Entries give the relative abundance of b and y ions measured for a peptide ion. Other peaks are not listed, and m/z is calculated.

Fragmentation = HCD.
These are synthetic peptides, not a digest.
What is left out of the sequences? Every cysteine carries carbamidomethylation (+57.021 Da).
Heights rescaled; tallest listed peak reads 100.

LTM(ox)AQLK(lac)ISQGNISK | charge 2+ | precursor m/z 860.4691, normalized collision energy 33
147.113: 13 <y1>; 215.139: 10 <b2>; 234.145: 36 <y2>; 347.229: 11 <y3>;
362.174: 19 <b3>; 433.212: 17 <b4>; 461.272: 11 <y4>; 518.293: 39 <y5>;
561.270: 20 <b5>; 630.337: 4 <b11 2+>; 646.352: 24 <y6>; 674.354: 9 <b6>;
733.384: 100 <y7>; 846.468: 72 <y8>; 874.470: 9 <b7>; 1046.584: 71 <y9>;
1159.668: 59 <y10>; 1287.727: 23 <y11>; 1358.764: 33 <y12>

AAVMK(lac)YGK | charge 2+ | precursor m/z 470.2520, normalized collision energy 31
143.081: 57 <b2>; 147.113: 33 <y1>; 204.134: 24 <y2>; 242.150: 31 <b3>;
284.160: 2 <y4 2+>; 349.681: 3 <y5 2+>; 367.198: 56 <y3>; 373.190: 5 <b4>;
399.215: 10 <y6 2+>; 434.733: 1 <y7 2+>; 567.314: 68 <y4>; 573.307: 1 <b5>;
698.354: 100 <y5>; 797.423: 60 <y6>; 868.460: 21 <y7>

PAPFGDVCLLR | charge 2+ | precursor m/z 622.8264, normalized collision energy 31
169.097: 36 <b2>; 175.119: 36 <y1>; 266.150: 3 <b3>; 288.203: 6 <y2>;
330.697: 1 <y5 2+>; 401.287: 6 <y3>; 413.218: 5 <b4>; 470.240: 1 <b5>;
490.255: 6 <y8 2+>; 538.781: 100 <y9 2+>; 561.318: 8 <y4>; 574.300: 8 <y10 2+>;
585.267: 1 <b6>; 660.386: 18 <y5>; 684.335: 3 <b7>; 775.413: 8 <y6>;
832.435: 72 <y7>; 844.366: 1 <b8>; 957.450: 1 <b9>; 979.503: 48 <y8>;
1076.556: 53 <y9>; 1147.593: 11 <y10>

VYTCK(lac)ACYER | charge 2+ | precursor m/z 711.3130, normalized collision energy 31
175.119: 100 <y1>; 263.139: 74 <b2>; 304.162: 27 <y2>; 362.670: 5 <b5 2+>;
364.187: 17 <b3>; 467.225: 21 <y3>; 580.247: 14 <y8 2+>; 624.257: 5 <b9 2+>;
898.409: 1 <y6>

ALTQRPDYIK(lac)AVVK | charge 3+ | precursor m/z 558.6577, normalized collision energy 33
147.113: 47 <y1>; 173.128: 19 <y3 2+>; 185.128: 20 <b2>; 246.181: 23 <y2>;
286.176: 1 <b3>; 308.705: 1 <y5 2+>; 345.250: 7 <y3>; 365.247: 2 <y6 2+>;
416.287: 10 <y4>; 616.403: 17 <y5>; 630.869: 6 <y10 2+>; 694.898: 18 <y11 2+>;
729.487: 5 <y6>; 745.422: 100 <y12 2+>; 764.430: 4 <b13 2+>; 782.416: 4 <b7>;
801.964: 6 <y13 2+>; 892.550: 5 <y7>; 945.479: 4 <b8>; 1058.563: 3 <b9>;
1104.630: 6 <y9>

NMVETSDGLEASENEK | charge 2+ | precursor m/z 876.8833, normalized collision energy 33
147.113: 50 <y1>; 246.091: 100 <b2>; 276.155: 31 <y2>; 345.159: 85 <b3>;
390.198: 29 <y3>; 519.241: 18 <y4>; 575.249: 9 <b5>; 606.273: 32 <y5>;
677.310: 38 <y6>; 806.353: 32 <y7>; 919.437: 12 <y8>; 976.458: 40 <y9>;
1091.485: 14 <y10>; 1178.517: 24 <y11>; 1279.565: 17 <y12>; 1408.607: 13 <y13>

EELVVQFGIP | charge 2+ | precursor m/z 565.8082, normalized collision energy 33
116.071: 100 <y1>; 229.155: 4 <y2>; 259.092: 15 <b2>; 372.177: 19 <b3>;
471.245: 15 <b4>; 570.313: 9 <b5>; 698.372: 10 <b6>; 902.462: 4 <b8>